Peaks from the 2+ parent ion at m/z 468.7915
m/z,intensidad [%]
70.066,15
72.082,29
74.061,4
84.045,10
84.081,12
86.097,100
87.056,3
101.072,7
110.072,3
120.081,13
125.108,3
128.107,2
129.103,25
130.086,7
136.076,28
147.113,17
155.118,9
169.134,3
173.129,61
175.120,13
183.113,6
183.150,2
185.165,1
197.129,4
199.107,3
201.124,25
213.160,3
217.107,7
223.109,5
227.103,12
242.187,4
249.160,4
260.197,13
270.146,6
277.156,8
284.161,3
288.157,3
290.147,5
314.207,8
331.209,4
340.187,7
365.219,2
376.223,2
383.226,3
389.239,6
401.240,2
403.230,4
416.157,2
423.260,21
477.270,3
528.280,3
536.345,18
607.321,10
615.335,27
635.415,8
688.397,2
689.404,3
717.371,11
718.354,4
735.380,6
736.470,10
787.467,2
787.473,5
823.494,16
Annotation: 147.113 = y1 +K; 260.197 = y2 +L; 423.260 = y3 +Y; 536.345 = y4 +I; 635.415 = y5 +V; 823.494 = y7 +ST; 201.124 = b2 +LS; 401.240 = b4 +TV; 129.103 = y1-H2O; 130.086 = y1-NH3; 242.187 = y2-H2O; 183.113 = b2-H2O; 284.161 = b3-H2O; 383.226 = b4-H2O; 173.129 = a2; 185.165 = int. VI-CO; 213.160 = int. VI; 249.160 = int. IY-CO; 270.146 = int. STV-H2O; 277.156 = int. IY; 288.157 = int. STV; 314.207 = int. TVI; 376.223 = int. VIY; 477.270 = int. TVIY; 72.082 = immonium V; 74.061 = immonium T; 84.081 = immonium K-NH3; 86.097 = immonium L/I; 136.076 = immonium Y
Ranked matches: {"LSTVIYLK": "99%"}
Monoisotopic mass: 935.5692 Da
Intensity explained: 66%
Cleavages seen: 7 of 7
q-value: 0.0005
Protein: Importin N-terminal domain-containing protein (SMACR_05388, A0A8S8ZIZ8)
Position in protein: 55-62
Precursor neutral mass: 935.568 Da
Residues the ladder does not order: none

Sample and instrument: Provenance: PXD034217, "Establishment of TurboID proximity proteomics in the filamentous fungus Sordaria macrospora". The sample is from Sordaria macrospora. Conditions of this sample: material: mycelium; medium: Sordaria Westergaard's medium with 50 nM biotin and 40 mg/L arginine; time: 4 days growth; treatment: biotin boost 10 µM, 30 min; extract: biotin affinity purification (Strep-Tactin). Enzyme: trypsin. The instrument was Q Exactive HF. Where isotope peaks gave a fragment's charge, it was converted to its singly charged m/z.